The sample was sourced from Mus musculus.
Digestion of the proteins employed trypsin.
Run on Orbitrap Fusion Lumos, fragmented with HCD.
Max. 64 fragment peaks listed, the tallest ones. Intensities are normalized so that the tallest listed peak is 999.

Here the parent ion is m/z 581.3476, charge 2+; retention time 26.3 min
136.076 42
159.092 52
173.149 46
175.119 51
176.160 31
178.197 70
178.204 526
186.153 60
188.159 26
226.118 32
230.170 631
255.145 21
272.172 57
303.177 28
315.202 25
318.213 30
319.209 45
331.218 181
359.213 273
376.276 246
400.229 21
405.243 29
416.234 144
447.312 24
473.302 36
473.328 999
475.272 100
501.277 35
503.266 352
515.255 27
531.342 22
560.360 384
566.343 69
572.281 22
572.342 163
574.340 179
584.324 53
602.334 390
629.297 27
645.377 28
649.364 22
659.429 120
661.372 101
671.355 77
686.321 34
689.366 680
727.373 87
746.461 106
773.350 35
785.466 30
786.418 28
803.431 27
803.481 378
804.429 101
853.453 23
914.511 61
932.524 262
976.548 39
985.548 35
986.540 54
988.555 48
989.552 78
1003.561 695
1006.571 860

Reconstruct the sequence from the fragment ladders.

The precursor has m/z 581.3476 and charge 2+, which gives a neutral mass of 1160.681 Da.

y ions: C-terminus first, starting mass water plus a proton (19.018):
y1 376.276: +357.258 = K(+229.16)
y2 473.328: +97.052 = P
y3 560.360: +87.032 = S
y4 659.429: +99.069 = V
y5 746.461: +87.032 = S
y6 803.481: +57.020 = G
Final y -> MH+: 358.21 = E with the terminal +229.16

Reading the b ions from the N-terminus, with a proton (1.007) as the start:
b1 359.213: +358.206 = E with the terminal +229.16
b2 416.234: +57.021 = G
b3 503.266: +87.032 = S
b4 602.334: +99.068 = V
b5 689.366: +87.032 = S
b6 786.418: +97.052 = P
Mass difference, last b ion to MH+ minus H2O: 357.26 = K(+229.16)

Matched peptide: [TMT6plex]-EGSVSPK[TMT6plex]. Calculated mass: 1160.681 Da.

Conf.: 0.99
Ion assignments: 473.328 y2, 689.366 b5, 230.170 whole tag, 602.334 b4, 560.360 y3, 803.481 y6, 503.266 b3, 359.213 b1, 376.276 y1, 331.218 a1, 574.340 a4, 572.342 prec-H2O^2, 416.234 b2, 659.429 y4, 746.461 y5, 661.372 a5, 475.272 a3, 671.355 b5-H2O, 584.324 b4-H2O, 785.466 y6-H2O, 786.418 b6